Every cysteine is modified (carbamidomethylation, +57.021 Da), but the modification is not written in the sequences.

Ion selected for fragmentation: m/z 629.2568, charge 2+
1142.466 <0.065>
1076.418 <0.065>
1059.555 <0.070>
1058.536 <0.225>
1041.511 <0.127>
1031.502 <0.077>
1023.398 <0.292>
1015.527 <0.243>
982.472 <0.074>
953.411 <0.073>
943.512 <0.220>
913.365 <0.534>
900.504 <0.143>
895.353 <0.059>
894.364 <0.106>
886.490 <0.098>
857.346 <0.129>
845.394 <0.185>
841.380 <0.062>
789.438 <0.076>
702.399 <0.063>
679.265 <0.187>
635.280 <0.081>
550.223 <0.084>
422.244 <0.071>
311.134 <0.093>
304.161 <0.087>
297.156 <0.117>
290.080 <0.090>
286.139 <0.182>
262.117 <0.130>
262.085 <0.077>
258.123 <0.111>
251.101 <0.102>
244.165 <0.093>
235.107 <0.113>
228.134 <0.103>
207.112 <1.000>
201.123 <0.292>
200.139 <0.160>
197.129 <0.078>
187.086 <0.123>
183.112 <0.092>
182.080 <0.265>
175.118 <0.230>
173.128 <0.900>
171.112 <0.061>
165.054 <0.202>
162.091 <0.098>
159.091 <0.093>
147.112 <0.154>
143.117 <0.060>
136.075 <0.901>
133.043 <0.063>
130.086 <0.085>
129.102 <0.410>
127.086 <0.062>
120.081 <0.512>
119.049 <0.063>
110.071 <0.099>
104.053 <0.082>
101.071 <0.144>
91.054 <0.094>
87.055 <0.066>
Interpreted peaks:
120.081 immonium F
136.075 immonium Y
182.080 y1
207.112 a2
235.107 b2
550.223 internal DRYD
635.280 b5
894.364 y6
895.353 b7-H2O
913.365 b7
1023.398 y7
1076.418 b8
Proposed sequence: SFEDRYDYY
Probability: 0.98
Modifications: none
Elemental formula: C58H72N12O20
Monoisotopic mass: 1256.4986 Da
Precursor error: +0.4 ppm
Taxon: Homo sapiens
Cleavage: one end was not made by the enzyme
Order not shown by the fragments: S1-F2, D4-R5, Y6-D7

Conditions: Organism(s): Homo sapiens. Sample details: material: saliva. Enzymatic digestion was performed using trypsin. Mass spectrometer: Q Exactive. Fragmentation method: HCD.